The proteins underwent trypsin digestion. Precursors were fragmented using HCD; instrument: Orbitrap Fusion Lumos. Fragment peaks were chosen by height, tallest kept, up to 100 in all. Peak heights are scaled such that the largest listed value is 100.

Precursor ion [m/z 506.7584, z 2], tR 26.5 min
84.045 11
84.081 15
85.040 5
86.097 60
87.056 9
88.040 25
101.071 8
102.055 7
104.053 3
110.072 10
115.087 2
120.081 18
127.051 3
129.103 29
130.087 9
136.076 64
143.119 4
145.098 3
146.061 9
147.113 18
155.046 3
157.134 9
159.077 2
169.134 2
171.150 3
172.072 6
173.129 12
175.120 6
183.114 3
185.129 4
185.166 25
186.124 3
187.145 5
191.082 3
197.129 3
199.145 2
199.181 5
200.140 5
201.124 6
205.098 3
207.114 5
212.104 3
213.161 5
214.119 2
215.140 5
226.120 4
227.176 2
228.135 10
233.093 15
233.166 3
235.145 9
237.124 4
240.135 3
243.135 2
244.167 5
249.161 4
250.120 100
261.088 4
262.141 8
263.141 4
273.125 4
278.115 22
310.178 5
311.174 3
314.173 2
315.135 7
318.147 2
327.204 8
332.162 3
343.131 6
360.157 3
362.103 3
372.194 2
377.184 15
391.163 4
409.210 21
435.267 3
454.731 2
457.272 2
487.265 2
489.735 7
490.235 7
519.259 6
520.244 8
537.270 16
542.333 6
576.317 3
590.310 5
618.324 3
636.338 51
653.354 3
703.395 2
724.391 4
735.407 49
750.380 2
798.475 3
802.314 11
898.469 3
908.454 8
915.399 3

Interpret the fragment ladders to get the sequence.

Precursor (2+) at m/z 506.7584: neutral mass 1011.502 Da.

y series from the C-terminal end, starting value H2O + H+ (19.018):
y1 147.113: +128.095 = K
y2 262.141: +115.028 = D
y3 409.210: +147.069 = F
y4 537.270: +128.060 = Q
y5 636.338: +99.068 = V
y6 735.407: +99.069 = V
y7 898.469: +163.062 = Y
Last y -> MH+ (whole peptide): 114.04 = N

The b series is read from the N-terminus and starts from a proton (1.007):
b2 278.115: +277.108 = a gap (could be N + Y, in either order)
b3 377.184: +99.069 = V

Sequence matched: NYVVQFDK (theoretical mass 1011.503 Da).

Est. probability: 99%
Assigned peaks: y1 at 147.113, y2 at 262.141, y3 at 409.210, y4 at 537.270, y5 at 636.338, y6 at 735.407, y7 at 898.469, b2 at 278.115, b3 at 377.184, y1-H2O at 129.103, y1-NH3 at 130.087, y4-H2O at 519.259, y4-NH3 at 520.244, y5-H2O at 618.324, b2-NH3 at 261.088, b3-NH3 at 360.157, a1 at 87.056, a2 at 250.120, VV-CO internal at 171.150, VV internal at 199.145, VQ-CO internal at 200.140, VQ internal at 228.135, YV-CO internal at 235.145, YV internal at 263.141, VVQ internal at 327.204, QFD internal at 391.163, VQFD internal at 490.235, Imm-Q-NH3 at 84.045, Imm-K-NH3 at 84.081, Imm-D at 88.040, Imm-Q at 101.071, Imm-F at 120.081, Imm-Y at 136.076